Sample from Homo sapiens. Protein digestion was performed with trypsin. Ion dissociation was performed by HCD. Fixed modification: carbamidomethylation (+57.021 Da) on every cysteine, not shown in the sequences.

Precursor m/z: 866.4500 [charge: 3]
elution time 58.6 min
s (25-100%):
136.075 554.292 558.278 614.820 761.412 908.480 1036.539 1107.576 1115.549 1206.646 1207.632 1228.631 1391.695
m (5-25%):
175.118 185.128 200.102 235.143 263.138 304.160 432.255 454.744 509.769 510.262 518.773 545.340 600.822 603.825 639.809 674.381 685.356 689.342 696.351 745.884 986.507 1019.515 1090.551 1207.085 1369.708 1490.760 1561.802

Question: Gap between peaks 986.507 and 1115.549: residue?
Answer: Subtraction gives 129.042, which matches the residue mass of glutamate (E) (129.043).

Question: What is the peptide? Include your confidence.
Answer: LADQAVRTMEIYVAQFSEIKER (0.99)

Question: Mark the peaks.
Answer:
mz,ion
136.08,Imm-Y
175.12,y1
185.13,b2
200.10,int(QA)
235.14,int(YV-28)
263.14,int(YV)
304.16,y2
432.26,y3
454.74,y7^2
509.77,y8-18^2
510.26,y8-17^2
518.77,y8^2
545.34,y4
554.29,y9^2
558.28,b10^2
603.83,y10^2
614.82,b11^2
674.38,y5
685.36,y11^2
696.35,b12^2
745.88,b13^2
761.41,y6
908.48,y7
986.51,b9
1019.52,y8-17
1036.54,y8
1090.55,y9-17
1107.58,y9
1115.55,b10
1206.65,y10
1228.63,b11
1369.71,y11
1391.70,b12
1490.76,b13
1561.80,b14